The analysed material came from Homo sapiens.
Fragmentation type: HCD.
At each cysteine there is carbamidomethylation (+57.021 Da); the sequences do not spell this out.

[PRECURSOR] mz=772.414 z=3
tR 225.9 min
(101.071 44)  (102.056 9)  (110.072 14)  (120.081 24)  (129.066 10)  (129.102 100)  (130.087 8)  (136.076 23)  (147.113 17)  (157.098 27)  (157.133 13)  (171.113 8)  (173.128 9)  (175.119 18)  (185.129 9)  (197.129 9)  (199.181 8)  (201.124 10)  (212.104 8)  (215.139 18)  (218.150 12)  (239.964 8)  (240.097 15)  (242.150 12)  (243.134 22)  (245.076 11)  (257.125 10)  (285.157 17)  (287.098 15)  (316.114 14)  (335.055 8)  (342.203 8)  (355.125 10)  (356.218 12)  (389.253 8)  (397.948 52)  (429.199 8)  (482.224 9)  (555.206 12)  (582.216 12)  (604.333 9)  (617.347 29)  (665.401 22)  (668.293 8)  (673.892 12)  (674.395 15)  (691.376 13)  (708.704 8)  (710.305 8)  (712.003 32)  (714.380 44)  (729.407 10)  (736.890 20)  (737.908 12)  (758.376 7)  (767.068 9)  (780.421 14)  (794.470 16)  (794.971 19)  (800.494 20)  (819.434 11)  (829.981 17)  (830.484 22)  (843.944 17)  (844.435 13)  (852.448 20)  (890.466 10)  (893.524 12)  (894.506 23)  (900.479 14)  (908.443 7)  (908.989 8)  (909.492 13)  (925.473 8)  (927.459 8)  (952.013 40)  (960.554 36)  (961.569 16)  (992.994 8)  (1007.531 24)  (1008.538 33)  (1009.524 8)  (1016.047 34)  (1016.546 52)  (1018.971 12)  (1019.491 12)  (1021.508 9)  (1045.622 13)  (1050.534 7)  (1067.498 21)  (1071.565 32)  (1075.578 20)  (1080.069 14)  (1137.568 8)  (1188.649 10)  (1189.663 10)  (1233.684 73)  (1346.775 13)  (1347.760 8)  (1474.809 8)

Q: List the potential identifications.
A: GVQQDEALQLPKDLDYLTIR
Reliability: high, 99%

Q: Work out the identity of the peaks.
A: 101.071 (imm. Q); 102.056 (imm. E); 129.102 (a2); 136.076 (imm. Y); 157.098 (b2); 175.119 (y1); 285.157 (b3); 316.114 (internal DEA); 389.253 (y3); 429.199 (internal DEAL); 617.347 (y10(2+)); 665.401 (y5); 673.892 (y11(2+)); 674.395 (y11(2+) 13C); 710.305 (b7-18); 729.407 (y12-17(2+)); 737.908 (y12(2+)); 780.421 (y6); 794.470 (y13(2+)); 794.971 (y13(2+) 13C); 829.981 (y14(2+)); 830.484 (y14(2+) 13C); 893.524 (y7); 894.506 (y15(2+)); 952.013 (y16(2+)); 1007.531 (y17-17(2+)); 1008.538 (y8); 1016.047 (y17(2+)); 1016.546 (y17(2+) 13C); 1071.565 (y18-17(2+)); 1080.069 (y18(2+)); 1233.684 (y10); 1346.775 (y11); 1474.809 (y12)

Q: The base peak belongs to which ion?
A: m/z 129.102 is a2: the first 2 residues (GV), charge 1+, minus CO.

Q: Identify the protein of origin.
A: 5-taurinomethyluridine-[tRNA] synthase subunit MTO1, mitochondrial (MTO1, Q9Y2Z2), residues 626 to 645.